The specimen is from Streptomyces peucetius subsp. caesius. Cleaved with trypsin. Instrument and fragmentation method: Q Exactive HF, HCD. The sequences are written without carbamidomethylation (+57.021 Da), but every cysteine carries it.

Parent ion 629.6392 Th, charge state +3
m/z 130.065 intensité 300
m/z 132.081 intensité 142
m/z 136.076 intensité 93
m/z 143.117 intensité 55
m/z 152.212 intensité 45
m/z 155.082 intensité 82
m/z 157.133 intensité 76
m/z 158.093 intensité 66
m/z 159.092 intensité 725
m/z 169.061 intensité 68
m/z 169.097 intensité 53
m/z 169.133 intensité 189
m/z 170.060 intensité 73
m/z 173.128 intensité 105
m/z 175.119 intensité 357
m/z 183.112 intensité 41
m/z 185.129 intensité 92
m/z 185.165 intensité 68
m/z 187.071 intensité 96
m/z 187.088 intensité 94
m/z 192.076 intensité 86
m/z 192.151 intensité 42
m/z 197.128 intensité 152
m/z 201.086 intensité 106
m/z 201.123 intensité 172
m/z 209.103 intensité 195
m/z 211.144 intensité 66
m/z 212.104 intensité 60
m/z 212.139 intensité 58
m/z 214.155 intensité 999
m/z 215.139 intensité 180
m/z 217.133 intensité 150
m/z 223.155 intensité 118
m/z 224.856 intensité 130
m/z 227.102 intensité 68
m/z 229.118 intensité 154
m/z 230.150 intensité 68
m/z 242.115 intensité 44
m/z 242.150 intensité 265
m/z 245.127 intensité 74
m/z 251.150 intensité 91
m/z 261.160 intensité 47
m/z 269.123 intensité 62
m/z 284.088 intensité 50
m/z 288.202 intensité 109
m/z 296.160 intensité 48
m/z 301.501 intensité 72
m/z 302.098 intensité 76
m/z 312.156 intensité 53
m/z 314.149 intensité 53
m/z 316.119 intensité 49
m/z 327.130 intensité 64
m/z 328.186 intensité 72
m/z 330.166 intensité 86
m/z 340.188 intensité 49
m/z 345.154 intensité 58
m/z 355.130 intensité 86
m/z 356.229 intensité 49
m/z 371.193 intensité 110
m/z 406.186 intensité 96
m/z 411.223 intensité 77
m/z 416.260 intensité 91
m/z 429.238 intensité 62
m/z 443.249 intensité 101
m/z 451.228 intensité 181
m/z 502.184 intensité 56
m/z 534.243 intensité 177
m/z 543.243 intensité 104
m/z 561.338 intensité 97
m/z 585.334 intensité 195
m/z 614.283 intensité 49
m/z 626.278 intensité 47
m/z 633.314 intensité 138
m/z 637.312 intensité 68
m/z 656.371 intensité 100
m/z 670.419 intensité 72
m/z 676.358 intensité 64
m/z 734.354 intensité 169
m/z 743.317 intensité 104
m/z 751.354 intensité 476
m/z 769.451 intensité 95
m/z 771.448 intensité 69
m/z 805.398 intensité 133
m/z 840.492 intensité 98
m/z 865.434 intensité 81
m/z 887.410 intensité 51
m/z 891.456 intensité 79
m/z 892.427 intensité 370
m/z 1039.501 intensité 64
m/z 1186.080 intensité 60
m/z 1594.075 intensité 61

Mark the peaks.
* 175.119 = y1
* 406.186 = y3
* 534.243 = y4
* 633.314 = y5
* 734.354 = y6
* 805.398 = y7
* 892.427 = y8
* 1039.501 = y9
* 251.150 = b2
* 451.228 = b4
* 637.312 = b5
* 751.354 = b6
* 158.093 = y1-17
* 223.155 = a2
* 159.092 = imm W

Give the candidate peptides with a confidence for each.
HIAEWNPFSATVQACR (confident)
Apparently also in the isolation window: AGKVPADPELAALAPAELR [z=3] - y2 288.202, b4 356.229, y5 585.334, y6 656.371, y7 769.451, y8 840.492